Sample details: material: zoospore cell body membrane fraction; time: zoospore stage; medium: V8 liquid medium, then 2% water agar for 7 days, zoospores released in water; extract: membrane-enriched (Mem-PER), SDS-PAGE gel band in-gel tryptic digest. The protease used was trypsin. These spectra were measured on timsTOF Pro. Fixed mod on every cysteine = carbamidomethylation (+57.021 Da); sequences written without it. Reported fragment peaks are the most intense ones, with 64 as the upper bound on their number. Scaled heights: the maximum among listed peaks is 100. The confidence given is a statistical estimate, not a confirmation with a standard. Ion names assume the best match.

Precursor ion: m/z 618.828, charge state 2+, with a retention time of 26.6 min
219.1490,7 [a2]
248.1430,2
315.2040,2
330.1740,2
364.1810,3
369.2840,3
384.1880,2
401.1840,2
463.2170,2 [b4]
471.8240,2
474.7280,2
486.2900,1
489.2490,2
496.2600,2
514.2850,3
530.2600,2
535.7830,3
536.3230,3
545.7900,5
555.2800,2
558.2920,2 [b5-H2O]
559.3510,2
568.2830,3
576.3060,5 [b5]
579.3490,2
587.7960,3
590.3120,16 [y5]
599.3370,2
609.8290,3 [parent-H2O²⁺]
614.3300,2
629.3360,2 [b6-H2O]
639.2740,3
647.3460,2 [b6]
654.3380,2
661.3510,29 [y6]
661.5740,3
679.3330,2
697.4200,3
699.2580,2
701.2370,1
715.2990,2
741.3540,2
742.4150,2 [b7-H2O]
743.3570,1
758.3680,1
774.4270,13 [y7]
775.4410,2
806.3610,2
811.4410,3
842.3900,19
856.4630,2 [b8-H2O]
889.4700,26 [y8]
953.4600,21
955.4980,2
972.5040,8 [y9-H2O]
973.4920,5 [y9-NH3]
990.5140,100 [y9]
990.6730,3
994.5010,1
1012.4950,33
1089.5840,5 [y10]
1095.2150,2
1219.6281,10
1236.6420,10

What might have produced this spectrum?
FVTDLALNSEK (99%)

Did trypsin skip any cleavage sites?
No missed cleavages.

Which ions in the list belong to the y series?
y5, y6, y7, y8, y9 and y10.